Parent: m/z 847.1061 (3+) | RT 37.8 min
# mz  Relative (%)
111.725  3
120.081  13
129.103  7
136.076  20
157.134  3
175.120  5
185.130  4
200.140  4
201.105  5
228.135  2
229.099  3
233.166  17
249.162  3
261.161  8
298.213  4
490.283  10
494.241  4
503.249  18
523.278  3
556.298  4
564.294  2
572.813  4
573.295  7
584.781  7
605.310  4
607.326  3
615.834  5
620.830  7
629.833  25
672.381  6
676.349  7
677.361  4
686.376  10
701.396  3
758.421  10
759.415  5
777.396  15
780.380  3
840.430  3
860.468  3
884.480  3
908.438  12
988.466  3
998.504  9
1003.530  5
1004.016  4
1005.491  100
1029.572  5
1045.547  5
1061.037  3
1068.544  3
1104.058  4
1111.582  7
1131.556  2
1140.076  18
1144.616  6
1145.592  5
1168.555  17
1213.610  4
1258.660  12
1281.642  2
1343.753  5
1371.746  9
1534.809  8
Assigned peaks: y1 (175.120) | y4 (490.283) | y5 (605.310) | y6 (676.349) | y7 (777.396) | y8 (908.438) | y9 (1005.491) | y9²⁺ (503.249) | y10 (1168.555) | y10²⁺ (584.781) | y11 (1281.642) | y18²⁺ (1003.530) | y19²⁺ (1061.037) | y21²⁺ (1140.076) | y22²⁺ (1213.610) | b2 (261.161) | b8 (860.468) | b10 (1045.547) | b10²⁺ (523.278) | b11 (1144.616) | b11²⁺ (572.813) | b12 (1258.660) | b12²⁺ (629.833) | b13 (1371.746) | b13²⁺ (686.376) | b14 (1534.809) | y9-NH3 (988.466) | y9-H2O²⁺ (494.241) | y21-NH3²⁺ (1131.556) | b11-NH3²⁺ (564.294) | b12-H2O²⁺ (620.830) | a2 (233.166) | a13 (1343.753) | internal AL-CO (157.134) | internal AL (185.130) | internal QV-CO (200.140) | internal PM-CO (201.105) | internal QV (228.135) | internal PM (229.099) | F immonium (120.081) | Y immonium (136.076)
Call: LFGTDGLRGQVNIYPMTADMALR - 99%
Modifications: none; Molecular formula: C111H179N31O33S2; Theoretical neutral mass: 2538.2723 Da; Backbone bonds with an ion: 16 of 22; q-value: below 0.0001; Protein match: Phosphoglucosamine mutase (glmM, Q72CK1); Precursor neutral mass: 2538.296 Da; Order not fixed by the main ion series: G3-T4, G6-R8, G9-Q10, M20-L22

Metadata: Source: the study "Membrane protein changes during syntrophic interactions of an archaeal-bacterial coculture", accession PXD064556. Species listed for the study: Nitratidesulfovibrio vulgaris str. Hildenborough and Methanococcus maripaludis S2. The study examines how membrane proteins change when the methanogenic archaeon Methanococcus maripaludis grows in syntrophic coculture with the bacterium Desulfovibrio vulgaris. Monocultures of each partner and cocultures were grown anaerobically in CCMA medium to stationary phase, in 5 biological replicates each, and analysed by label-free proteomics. Conditions of this sample: material: whole cells; medium: CCMA medium, anaerobic, 37 °C; time: stationary phase. Digestion: trypsin. Instrument = Orbitrap Exploris 480; fragmentation = HCD.